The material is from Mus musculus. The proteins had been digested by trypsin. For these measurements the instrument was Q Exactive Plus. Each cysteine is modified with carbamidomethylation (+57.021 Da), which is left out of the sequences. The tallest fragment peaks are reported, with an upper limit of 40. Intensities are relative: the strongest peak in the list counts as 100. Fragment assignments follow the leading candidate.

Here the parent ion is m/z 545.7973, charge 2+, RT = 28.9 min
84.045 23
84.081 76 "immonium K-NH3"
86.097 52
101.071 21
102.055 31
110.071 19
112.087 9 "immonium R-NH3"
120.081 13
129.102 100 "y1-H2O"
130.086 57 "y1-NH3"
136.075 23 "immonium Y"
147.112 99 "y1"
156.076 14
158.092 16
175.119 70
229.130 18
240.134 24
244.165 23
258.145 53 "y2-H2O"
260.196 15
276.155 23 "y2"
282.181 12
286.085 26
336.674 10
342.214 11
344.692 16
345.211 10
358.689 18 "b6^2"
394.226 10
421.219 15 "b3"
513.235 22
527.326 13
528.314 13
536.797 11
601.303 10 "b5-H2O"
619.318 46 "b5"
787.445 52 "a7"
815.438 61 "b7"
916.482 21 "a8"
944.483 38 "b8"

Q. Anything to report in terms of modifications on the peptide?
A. Yes - deamidation on Q8.

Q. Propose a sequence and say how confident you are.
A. {"YTRPTPVQ[Deamidated]K": "confident"}

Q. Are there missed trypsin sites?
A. Zero missed sites.

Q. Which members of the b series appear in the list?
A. b3, b5, b6, b7 and b8.

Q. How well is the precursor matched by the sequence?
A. Referenced to the computed m/z of 545.7982, the error is -1.7 ppm.

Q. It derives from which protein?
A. Putative ATP-dependent RNA helicase Pl10 (D1Pas1, P16381), residues 199 to 207 (shared; other genes: 2).